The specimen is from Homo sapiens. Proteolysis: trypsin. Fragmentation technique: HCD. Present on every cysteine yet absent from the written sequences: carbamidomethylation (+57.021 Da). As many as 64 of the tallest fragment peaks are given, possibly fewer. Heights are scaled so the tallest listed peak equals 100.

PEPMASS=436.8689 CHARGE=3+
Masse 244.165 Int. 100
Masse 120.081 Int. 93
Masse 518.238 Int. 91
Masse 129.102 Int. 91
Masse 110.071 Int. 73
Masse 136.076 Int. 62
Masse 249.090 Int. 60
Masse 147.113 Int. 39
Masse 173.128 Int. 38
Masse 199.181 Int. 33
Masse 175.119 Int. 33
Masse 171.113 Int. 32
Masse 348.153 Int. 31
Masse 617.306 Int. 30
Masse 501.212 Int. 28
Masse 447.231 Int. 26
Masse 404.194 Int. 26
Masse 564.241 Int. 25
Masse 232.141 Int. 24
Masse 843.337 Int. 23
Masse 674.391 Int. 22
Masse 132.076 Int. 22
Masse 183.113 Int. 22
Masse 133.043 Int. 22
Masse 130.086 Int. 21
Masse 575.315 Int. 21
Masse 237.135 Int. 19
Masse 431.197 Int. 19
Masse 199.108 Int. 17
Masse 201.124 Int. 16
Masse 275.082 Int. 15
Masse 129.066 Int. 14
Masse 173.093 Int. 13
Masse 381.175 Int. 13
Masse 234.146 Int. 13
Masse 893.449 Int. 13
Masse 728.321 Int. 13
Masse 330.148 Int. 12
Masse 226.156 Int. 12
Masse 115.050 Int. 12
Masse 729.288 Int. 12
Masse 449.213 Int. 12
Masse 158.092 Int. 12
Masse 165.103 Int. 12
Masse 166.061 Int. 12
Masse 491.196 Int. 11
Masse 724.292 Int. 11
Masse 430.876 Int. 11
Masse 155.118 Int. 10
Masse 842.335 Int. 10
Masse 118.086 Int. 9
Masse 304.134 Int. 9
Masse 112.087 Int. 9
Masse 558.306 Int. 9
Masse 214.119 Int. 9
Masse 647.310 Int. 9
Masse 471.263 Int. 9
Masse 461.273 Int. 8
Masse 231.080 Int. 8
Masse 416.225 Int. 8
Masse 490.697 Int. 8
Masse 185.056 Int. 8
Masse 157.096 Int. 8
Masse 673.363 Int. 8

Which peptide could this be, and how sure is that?
M(ox)TVTDQVNCPK (0.99)

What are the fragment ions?
129.102 (y1-H2O), 130.086 (y1-NH3), 133.043 (immonium C(cam)), 147.113 (y1), 226.156 (y2-H2O), 231.080 (b2-H2O), 244.165 (y2), 249.090 (b2), 330.148 (b3-H2O), 404.194 (y3), 431.197 (parent-NH3^3), 501.212 (y4-NH3), 518.238 (y4), 617.306 (y5)